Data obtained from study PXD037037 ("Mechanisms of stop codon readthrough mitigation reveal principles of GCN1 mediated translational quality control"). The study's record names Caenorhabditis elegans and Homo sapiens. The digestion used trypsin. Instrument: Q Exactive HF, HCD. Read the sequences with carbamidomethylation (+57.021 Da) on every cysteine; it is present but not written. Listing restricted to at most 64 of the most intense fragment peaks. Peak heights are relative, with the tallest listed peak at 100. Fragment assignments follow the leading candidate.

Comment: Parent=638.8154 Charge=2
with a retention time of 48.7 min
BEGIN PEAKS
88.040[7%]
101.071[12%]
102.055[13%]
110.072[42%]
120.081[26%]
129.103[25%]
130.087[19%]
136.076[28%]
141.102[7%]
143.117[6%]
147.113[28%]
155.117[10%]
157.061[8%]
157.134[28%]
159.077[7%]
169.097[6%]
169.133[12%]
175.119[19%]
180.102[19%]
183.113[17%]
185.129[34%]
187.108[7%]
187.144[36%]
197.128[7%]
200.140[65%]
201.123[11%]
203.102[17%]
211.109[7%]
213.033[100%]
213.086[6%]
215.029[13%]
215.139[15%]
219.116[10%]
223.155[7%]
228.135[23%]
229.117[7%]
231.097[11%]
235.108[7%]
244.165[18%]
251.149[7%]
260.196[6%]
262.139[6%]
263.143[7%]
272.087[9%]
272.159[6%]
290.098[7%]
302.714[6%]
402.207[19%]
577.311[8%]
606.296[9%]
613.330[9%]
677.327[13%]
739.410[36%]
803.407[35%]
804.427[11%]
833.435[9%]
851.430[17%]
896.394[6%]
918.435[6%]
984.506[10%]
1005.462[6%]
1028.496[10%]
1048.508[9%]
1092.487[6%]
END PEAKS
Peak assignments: y(1) at 175.119, y(5) at 577.311, y(7) at 803.407, y(7)²⁺ at 402.207, y(8) at 918.435, y(9) at 1005.462, y(10) at 1092.487, b(2) at 185.129, b(3) at 272.159, y(7)-CH4SO at 739.410, y(10)-CH4SO at 1028.496, a(2) at 157.134, a(3) at 244.165, immonium D at 88.040, immonium E at 102.055
Candidate sequences: {"LASSDPEAIM(+15.99)AR": "99%"}
Molecular formula: C52H89N15O20S | Monoisotopic mass: 1275.6129 Da | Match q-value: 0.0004 | Organism: Caenorhabditis elegans